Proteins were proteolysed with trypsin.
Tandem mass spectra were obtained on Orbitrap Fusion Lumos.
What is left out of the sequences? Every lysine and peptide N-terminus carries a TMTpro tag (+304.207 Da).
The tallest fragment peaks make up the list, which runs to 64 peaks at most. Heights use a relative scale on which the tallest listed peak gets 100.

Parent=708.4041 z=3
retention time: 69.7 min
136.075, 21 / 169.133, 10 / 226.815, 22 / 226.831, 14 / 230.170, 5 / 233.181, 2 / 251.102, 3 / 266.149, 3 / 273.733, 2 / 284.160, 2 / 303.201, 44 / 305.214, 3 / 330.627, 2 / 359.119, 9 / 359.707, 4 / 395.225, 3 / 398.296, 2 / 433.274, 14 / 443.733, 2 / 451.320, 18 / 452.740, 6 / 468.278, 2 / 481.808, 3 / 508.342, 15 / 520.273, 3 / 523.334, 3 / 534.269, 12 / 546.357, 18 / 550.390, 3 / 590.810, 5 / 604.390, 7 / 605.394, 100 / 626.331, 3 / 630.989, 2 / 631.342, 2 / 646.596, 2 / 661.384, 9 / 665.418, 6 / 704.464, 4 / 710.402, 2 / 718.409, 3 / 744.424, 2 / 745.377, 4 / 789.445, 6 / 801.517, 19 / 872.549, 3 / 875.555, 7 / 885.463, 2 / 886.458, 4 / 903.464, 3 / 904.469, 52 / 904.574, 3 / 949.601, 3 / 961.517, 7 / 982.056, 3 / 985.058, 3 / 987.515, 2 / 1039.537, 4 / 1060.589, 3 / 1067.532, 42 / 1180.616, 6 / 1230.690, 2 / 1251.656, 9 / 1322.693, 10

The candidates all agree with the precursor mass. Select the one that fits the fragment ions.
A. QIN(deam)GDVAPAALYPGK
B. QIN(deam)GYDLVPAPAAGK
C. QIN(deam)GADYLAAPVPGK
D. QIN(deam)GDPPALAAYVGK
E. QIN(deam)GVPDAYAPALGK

C, peptide QIN(deam)GADYLAAPVPGK.

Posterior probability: 0.99
Marked peaks:
451.320: y1
508.342: y2
605.394: y3
303.201: y3 2+
704.464: y4
801.517: y5
872.549: y6
433.274: b1
546.357: b2
661.384: b3
718.409: b4
789.445: b5
904.469: b6
1067.532: b7
1180.616: b8
1251.656: b9
1322.693: b10
886.458: b6-H2O
1039.537: a7
359.119: internal N(deam)GAD
136.075: immonium Y
305.214: tag ion